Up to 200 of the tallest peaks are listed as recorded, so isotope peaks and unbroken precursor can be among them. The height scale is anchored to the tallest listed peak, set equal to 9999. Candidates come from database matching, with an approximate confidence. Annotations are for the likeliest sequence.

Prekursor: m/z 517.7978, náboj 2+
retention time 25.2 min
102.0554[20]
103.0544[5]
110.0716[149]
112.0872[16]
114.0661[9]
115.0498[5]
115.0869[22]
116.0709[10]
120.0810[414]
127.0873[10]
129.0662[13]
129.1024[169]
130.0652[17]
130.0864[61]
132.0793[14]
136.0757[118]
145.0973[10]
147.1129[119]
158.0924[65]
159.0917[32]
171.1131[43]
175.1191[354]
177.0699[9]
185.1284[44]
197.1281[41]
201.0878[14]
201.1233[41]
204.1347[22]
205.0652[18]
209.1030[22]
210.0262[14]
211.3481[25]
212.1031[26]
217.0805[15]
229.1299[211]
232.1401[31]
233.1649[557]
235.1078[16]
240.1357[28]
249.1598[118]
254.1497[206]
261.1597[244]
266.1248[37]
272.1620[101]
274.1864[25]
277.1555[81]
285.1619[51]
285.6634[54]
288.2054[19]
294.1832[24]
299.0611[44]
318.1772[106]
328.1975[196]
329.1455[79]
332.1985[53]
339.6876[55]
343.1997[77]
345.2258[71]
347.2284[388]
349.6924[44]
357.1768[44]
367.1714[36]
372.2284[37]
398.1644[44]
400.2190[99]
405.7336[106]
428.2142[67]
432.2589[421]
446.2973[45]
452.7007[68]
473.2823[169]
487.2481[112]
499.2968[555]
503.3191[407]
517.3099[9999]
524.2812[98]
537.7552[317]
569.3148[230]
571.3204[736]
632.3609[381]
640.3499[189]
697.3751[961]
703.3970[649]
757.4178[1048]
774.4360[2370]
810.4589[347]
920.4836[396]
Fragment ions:
- 147.1129: y1
- 347.2284: y3
- 446.2973: y4
- 503.3191: y5
- 632.3609: y6
- 703.3970: y7
- 774.4360: y8
- 261.1597: b2
- 332.1985: b3
- 129.1024: y1-H2O
- 130.0864: y1-NH3
- 343.1997: y7-H2O++
- 233.1649: a2
- 185.1284: internal-LA
- 201.0878: internal-AE
- 201.1233: internal-SL
- 329.1455: internal-AAEG
- 357.1768: internal-AEGV
- 102.0554: E immonium
- 120.0810: F immonium
Candidate peptides:
* FLAAEGVSLK (confidence 0.99)
PTMs: none; Molecular formula: C48H79N11O14; Calculated monoisotopic mass: 1033.5808 Da; Precursor error: +0.2 ppm; Matched intensity: 25%; Backbone bonds with an ion: 7 of 9; Precursor neutral mass: 1033.581 Da

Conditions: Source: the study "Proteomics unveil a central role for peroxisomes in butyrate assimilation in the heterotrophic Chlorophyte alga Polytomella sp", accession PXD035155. Sample source (organism): Polytomella sp. SAG 198.80. Sample details: strain: SAG 198.80; material: cells; medium: HBP medium with butyrate (1 gC/L); time: exponential growth phase. The protease used was trypsin. Instrument used: Q Exactive HF.